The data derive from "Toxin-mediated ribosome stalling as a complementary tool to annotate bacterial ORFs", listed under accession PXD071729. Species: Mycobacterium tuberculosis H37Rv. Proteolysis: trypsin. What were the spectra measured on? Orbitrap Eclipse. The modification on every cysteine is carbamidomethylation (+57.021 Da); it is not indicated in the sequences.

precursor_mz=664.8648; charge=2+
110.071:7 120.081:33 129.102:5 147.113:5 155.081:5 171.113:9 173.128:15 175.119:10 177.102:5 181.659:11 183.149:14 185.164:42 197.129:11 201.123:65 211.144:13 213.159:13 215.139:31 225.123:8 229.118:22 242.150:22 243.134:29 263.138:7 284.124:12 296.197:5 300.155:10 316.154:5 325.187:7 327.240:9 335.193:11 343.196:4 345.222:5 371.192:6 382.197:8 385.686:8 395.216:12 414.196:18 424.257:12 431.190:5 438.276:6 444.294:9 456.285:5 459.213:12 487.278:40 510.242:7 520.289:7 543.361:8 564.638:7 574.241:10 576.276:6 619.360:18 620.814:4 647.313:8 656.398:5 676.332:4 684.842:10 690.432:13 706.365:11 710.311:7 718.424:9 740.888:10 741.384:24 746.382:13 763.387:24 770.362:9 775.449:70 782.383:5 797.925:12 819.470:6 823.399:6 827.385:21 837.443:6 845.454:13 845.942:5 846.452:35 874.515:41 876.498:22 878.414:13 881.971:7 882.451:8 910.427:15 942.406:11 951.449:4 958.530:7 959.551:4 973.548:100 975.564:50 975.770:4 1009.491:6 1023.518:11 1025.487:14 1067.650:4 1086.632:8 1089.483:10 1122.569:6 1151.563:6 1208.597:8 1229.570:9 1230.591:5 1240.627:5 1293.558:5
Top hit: ADIALVVADAGWK
Chance of being right: 0.90
Lower-ranked matches: none
PTMs: none; Calculated mass: 1327.7136 Da; Precursor error: +1.1 ppm; Matched intensity: 6%; Cleavages seen: 7 of 12; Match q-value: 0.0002; Organism: Mycobacterium tuberculosis; Order taken from the database: A1-I3, D9-W12
Marked peaks: 147.11 is y1 +K, 576.28 is y5, 647.31 is y6 +A, 746.38 is y7 +V, 845.45 is y8 +V, 958.53 is y9 +L, 300.16 is b3 +ADI, 371.19 is b4 +A, 129.10 is y1-H2O, 343.20 is a4
Probably co-isolated: ELLPGEFVVVAR (2+, m/z 664.88): 175.12 is y1, 243.13 is b2, 345.22 is y3, 444.29 is y4, 543.36 is y5, 690.43 is y6, 819.47 is y7, 876.50 is y8, 973.55 is y9, 1086.63 is y10